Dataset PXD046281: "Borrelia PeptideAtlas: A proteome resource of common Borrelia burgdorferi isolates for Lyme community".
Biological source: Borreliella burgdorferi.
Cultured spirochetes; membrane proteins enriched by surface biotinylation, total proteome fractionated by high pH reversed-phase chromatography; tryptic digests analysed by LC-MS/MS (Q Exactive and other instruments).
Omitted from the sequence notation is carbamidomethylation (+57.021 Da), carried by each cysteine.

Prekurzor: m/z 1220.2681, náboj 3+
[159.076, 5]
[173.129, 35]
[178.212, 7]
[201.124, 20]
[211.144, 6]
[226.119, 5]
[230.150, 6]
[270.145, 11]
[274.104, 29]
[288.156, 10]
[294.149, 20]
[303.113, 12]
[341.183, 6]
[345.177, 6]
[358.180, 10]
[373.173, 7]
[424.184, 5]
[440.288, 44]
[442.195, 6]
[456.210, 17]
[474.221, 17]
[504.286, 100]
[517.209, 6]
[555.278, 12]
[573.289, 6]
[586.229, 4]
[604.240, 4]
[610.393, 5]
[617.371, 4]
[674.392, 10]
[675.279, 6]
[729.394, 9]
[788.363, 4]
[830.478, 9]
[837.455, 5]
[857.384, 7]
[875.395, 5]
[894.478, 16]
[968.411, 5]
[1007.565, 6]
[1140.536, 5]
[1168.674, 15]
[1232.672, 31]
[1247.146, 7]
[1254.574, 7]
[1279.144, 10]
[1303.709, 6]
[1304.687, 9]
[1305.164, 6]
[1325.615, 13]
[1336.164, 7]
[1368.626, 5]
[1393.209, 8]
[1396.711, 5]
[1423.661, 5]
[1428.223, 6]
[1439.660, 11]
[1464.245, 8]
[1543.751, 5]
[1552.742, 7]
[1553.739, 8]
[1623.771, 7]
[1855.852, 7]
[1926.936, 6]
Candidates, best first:
1) SISADVCAAINPLFSSVHDEQNAPQLGYGIPIM[Oxidation]K (0.99)
Molecular formula: C160H252N42O52S2; Monoisotopic mass: 3657.7807 Da; Error: +0.5 ppm; Intensity explained: 76%; Cleavages seen: 18 of 33; Observed mass: 3657.782 Da
Fragment matches:
y_2: 294.149
y_4: 504.286
y_5: 617.371
y_6: 674.392
y_7: 837.455
y_8: 894.478
y_9: 1007.565
y_11: 1232.672
y_12: 1303.709
y_17: 1926.936
y_23^2+: 1279.144
y_24^2+: 1336.164
y_26^2+: 1428.223
y_28^2+: 1543.751
b_2: 201.124
b_3: 288.156
b_5: 474.221
b_6: 573.289
b_9: 875.395
y_2-CH4SO: 230.150
y_4-CH4SO: 440.288
y_6-CH4SO: 610.393
y_8-CH4SO: 830.478
y_11-CH4SO: 1168.674
y_23-CH4SO^2+: 1247.146
b_3-H2O: 270.145
b_4-H2O: 341.183
b_5-H2O: 456.210
b_6-H2O: 555.278
b_9-H2O: 857.384
a_2: 173.129
internal SA: 159.076
internal PL: 211.144
internal PQ: 226.119
internal SAD: 274.104
internal CAA: 303.113
internal PIM[Oxidation]: 358.180
internal SADV: 373.173